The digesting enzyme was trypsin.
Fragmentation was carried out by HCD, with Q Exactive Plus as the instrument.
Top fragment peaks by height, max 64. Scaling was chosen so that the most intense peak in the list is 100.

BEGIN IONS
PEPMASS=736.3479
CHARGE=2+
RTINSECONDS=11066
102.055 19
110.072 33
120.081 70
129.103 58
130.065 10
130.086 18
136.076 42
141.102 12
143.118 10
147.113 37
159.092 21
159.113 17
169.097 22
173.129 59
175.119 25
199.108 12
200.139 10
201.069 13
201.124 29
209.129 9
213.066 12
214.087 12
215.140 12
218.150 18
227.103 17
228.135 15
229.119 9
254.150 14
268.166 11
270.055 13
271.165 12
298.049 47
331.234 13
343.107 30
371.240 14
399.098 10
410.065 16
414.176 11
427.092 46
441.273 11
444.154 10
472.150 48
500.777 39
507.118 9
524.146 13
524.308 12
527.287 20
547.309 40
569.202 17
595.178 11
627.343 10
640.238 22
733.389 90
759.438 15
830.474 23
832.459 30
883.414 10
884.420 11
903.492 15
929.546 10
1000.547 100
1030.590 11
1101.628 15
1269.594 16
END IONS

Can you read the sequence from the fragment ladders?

Charge 2+ and m/z 736.3479 put the neutral mass of the precursor at 1470.681 Da.

y ions in order from the C-terminus, measured from water plus a proton (19.018):
y1 147.113: +128.095 = K
y2 218.150: +71.037 = A
y3 331.234: +113.084 = L/I
y5 547.309: +216.075 = a mass that would fit D + T, or E + S
y6 733.389: +186.080 = W
y7 832.459: +99.070 = V
y8 903.492: +71.033 = A
y9 1000.547: +97.055 = P
From: last y ion; to: whole peptide (MH+); difference: 471.14 = an unassigned stretch

Here is the b series, read from the N-terminus and starting from a proton (1.007):
b2 343.107: +342.100 = a mass that would fit C(+125.05) + N
b3 472.150: +129.043 = E
b4 569.202: +97.052 = P
b5 640.238: +71.036 = A

These steps get as far as <gap 342.100>EPAVW<gap 216.075>LAK, leaving the gaps open. Leu and Ile weigh the same, so both are written L.

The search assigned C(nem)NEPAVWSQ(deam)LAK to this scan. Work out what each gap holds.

Gap 342.100 -> C(nem)N (342.100)
Gap 216.075 -> SQ(deam) (216.075)
The peptide's calculated mass is 1470.681 Da.

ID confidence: almost certain, 98%
Peak annotations:
- immonium E, 102.06
- y1-H2O, 129.10
- y1-NH3, 130.09
- int PA-CO, 141.10
- y1, 147.11
- immonium W, 159.09
- int PA, 169.10
- int EP-CO, 199.11
- y2-H2O, 200.14
- a1, 201.07
- y2-NH3, 201.12
- y2, 218.15
- int EP, 227.10
- int PAV, 268.17
- y3, 331.23
- b2, 343.11
- a3, 444.15
- b3, 472.15
- y9^2, 500.78
- y5, 547.31
- b4, 569.20
- b5, 640.24
- y6, 733.39
- y7, 832.46
- y8, 903.49
- y9, 1000.55